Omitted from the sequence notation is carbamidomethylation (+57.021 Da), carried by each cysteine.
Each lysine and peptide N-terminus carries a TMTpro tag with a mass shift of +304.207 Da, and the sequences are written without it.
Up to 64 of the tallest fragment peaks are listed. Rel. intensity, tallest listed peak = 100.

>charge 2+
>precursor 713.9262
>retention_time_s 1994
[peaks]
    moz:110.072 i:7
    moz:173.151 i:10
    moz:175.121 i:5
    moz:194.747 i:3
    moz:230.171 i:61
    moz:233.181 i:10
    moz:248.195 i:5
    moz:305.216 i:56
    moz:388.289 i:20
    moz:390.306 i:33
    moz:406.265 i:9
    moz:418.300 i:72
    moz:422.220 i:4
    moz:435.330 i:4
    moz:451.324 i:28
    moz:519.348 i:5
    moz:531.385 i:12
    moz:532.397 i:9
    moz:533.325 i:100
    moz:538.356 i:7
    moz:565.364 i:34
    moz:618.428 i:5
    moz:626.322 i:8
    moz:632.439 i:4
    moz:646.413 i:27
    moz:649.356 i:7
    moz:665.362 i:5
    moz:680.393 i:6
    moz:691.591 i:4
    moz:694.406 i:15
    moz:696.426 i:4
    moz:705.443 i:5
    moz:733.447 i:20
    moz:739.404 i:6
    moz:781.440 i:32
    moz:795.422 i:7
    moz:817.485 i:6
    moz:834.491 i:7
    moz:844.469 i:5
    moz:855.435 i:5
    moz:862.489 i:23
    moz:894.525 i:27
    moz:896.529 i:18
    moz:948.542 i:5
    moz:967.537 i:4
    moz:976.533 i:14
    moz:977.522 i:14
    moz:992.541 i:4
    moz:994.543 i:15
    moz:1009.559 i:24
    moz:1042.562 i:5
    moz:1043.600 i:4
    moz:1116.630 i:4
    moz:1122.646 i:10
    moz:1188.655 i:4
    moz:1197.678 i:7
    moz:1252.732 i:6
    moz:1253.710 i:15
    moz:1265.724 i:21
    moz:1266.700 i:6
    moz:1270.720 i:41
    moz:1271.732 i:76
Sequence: LDISENK - uncertain or LDLSENK - uncertain
Ion assignments, taking the likeliest candidate: 533.325 b2, 418.300 b1, 305.216 intact tag, 565.364 y2, 390.306 a1, 781.440 y4, 451.324 y1, 646.413 b3, 894.525 y5, 1009.559 y6, 862.489 b5, 733.447 b4, 694.406 y3, 976.533 b6, 834.491 a5, 844.469 b5-H2O, 948.542 a6, 992.541 y6-NH3

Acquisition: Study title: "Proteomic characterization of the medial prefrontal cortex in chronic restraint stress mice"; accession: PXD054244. Species: Mus musculus. Recorded for this sample: material: medial prefrontal cortex. Digestion was done with trypsin. Data acquired on Orbitrap Fusion Lumos.